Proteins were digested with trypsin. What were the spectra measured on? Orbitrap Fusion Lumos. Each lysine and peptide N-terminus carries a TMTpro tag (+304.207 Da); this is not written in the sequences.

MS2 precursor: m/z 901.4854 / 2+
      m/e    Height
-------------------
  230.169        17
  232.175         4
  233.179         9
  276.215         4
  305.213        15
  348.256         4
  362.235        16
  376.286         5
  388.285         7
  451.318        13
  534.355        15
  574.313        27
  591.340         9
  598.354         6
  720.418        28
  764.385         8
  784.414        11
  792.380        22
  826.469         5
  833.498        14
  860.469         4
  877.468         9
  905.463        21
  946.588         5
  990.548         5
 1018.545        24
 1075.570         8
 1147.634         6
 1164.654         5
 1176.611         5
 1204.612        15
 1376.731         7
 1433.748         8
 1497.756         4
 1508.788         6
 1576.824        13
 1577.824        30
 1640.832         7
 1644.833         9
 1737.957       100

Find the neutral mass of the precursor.
The value is 1800.956 Da, the product of (m/z − 1.00728) and 2.

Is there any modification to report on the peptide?
Yes, it bears dioxidation on W4 and oxidation on M9.

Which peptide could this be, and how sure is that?
GPDW[+31.9898]ILGEM[+15.9949]K (90%)

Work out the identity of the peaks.
intact tag 305.213
b1 362.235
y1 451.318
y2-CH4SO 534.355
b3 574.313
y2 598.354
y4-CH4SO 720.418
a4 764.385
y4 784.414
b4 792.380
y5-CH4SO 833.498
a5 877.468
b5 905.463
y6-CH4SO 946.588
a6 990.548
b6 1018.545
b7 1075.570
y7-CH4SO 1164.654
a8 1176.611
b8 1204.612
y9-CH4SO 1376.731

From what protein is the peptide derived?
NADH dehydrogenase [ubiquinone] flavoprotein 1, mitochondrial (Ndufv1, Q91YT0), residues 72 to 81.

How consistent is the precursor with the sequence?
A theoretical m/z of 901.4861 puts the error at -0.8 ppm.

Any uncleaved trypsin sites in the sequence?
The peptide contains none.